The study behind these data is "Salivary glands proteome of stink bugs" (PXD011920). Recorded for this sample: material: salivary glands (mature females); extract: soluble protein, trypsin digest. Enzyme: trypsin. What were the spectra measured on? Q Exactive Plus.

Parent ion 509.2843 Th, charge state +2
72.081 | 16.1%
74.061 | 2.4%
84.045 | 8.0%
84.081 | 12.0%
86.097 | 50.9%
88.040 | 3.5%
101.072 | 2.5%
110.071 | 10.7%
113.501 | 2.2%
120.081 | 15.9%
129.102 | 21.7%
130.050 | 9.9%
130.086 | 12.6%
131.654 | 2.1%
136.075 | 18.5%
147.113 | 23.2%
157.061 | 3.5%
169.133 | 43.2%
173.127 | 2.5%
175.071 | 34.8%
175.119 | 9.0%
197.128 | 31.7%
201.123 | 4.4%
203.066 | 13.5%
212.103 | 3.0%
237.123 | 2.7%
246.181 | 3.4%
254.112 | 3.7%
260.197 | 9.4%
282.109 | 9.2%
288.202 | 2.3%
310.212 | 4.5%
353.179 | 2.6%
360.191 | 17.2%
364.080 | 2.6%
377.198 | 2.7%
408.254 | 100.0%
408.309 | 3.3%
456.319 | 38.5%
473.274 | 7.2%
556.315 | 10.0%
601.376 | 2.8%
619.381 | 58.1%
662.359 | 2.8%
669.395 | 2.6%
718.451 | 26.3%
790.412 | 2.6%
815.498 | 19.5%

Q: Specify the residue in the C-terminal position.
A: Lysine (K).

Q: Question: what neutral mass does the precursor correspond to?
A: First m/z − 1.00728, then × 2: 1016.554 Da.

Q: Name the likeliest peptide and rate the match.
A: DSPVYPVIK, probability 99%

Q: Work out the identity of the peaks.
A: 147.113 (y1 +K), 260.197 (y2 +I), 456.319 (y4 +PV), 619.381 (y5 +Y), 718.451 (y6 +V), 815.498 (y7 +P), 408.254 (y7++), 203.066 (b2 +DS), 129.102 (y1-H2O), 130.086 (y1-NH3), 282.109 (b3-H2O), 88.040 (a1), 175.071 (a2), 169.133 (int PV-CO), 197.128 (int PV), 310.212 (int PVI), 360.191 (int PVY), 473.274 (int YPVI), 556.315 (int PVYPV), 669.395 (int PVYPVI), 72.081 (immonium V), 84.081 (immonium K-NH3), 86.097 (immonium L/I), 136.075 (immonium Y)

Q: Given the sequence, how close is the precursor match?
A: Calculated m/z: 509.2844; error: -0.2 ppm.

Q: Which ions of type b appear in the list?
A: b2.

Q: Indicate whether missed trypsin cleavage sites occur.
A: No.

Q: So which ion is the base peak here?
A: m/z 408.254 = y7++; the last 7 residues (PVYPVIK), charge 2+.